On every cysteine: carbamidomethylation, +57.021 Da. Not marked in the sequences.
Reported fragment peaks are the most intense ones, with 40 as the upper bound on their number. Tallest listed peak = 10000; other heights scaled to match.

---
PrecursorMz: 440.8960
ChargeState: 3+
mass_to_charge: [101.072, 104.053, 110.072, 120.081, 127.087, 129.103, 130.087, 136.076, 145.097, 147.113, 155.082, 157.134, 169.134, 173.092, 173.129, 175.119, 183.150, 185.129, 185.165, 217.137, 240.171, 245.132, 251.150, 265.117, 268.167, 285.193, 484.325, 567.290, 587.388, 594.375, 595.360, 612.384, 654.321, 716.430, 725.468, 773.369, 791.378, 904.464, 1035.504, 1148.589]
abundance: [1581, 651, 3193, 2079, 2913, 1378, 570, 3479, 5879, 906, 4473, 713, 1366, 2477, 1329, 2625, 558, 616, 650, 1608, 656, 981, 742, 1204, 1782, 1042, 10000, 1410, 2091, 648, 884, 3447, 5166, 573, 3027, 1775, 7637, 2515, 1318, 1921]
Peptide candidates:
1. TALMIHSSAFSR: confident, 99%
Chemical formula: C57H93N17O17S
Error: +0.4 ppm
From protein: STAS domain-containing protein (Tb05.30H13.230, Q57VD7)
Position in protein: 342-353
Precursor neutral mass: 1319.666 Da
Marked peaks:
791.378 → y7
145.097 → a2
654.321 → y6
155.082 → b2-H2O
110.072 → imm H
175.119 → y1
904.464 → y8
173.092 → b2
120.081 → imm F
1148.589 → y10
268.167 → b3-H2O
773.369 → y7-H2O
217.137 → internal LM-CO
567.290 → y5
1035.504 → y9
245.132 → internal LM
251.150 → internal IH
157.134 → internal AL-CO
104.053 → imm M
185.129 → internal AL

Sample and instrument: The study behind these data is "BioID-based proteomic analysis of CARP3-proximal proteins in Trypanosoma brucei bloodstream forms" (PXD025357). The sample was sourced from Trypanosoma brucei. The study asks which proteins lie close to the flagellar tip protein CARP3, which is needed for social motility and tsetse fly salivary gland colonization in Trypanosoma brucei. Experimental condition: material: cells; time: bloodstream form. The protease here was trypsin. Instrument used: Q Exactive. Charge deconvolution was applied to those fragments whose charge was readable.